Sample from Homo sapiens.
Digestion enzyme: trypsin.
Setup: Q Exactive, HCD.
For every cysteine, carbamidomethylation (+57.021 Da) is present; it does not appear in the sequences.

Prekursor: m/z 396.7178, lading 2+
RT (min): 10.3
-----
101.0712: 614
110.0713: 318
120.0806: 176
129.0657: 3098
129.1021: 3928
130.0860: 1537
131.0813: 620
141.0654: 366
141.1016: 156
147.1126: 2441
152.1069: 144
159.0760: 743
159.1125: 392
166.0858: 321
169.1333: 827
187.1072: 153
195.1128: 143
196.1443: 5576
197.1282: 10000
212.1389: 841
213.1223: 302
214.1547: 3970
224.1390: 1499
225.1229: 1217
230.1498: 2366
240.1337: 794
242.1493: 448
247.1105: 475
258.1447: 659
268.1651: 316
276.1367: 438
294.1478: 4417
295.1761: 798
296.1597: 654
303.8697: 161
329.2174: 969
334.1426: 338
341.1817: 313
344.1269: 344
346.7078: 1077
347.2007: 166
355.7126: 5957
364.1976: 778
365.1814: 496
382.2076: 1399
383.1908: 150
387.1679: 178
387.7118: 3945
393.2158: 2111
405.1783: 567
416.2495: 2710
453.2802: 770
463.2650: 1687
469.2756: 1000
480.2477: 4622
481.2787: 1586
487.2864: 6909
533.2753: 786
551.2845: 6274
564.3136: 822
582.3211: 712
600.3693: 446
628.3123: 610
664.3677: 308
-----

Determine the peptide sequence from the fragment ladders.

In neutral form, the 2+ precursor at m/z 396.7178 has a mass of 791.421 Da.

y ladder, read from the C-terminal end, beginning with water plus a proton (19.018):
y1 147.1126: +128.0948 = K
y2 294.1478: +147.0352 = M(+15.99)
y3 393.2158: +99.0680 = V
y4 480.2477: +87.0319 = S
y5 551.2845: +71.0368 = A
y6 664.3677: +113.0832 = L/I
How far from the last y ion to MH+? 128.06 = Q

The matched peptide reads QIASVM[Oxidation]K and has a calculated mass of 791.421 Da. The ladders do not distinguish L from I.

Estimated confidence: 99%
Fragment ions:
a1 101.0712
y1-H2O 129.1021
y1-NH3 130.0860
y1 147.1126
a2 214.1547
b2-H2O 224.1390
b2-NH3 225.1229
y2-CH4SO 230.1498
int(ASV-H2O) 240.1337
b2 242.1493
int(ASV) 258.1447
y2-H2O 276.1367
y2 294.1478
b3-H2O 295.1761
b3-NH3 296.1597
y3-CH4SO 329.2174
int(SVM[Oxidation]) 334.1426
b4-H2O 382.2076
b4-NH3 383.1908
precursor-H2O^2+ 387.7118
y3 393.2158
int(ASVM[Oxidation]) 405.1783
y4-CH4SO 416.2495
y4 480.2477
b5-H2O 481.2787
y5-CH4SO 487.2864
y5-H2O 533.2753
y5 551.2845
b6-CH4SO 582.3211
y6-CH4SO 600.3693
b6-H2O 628.3123
y6 664.3677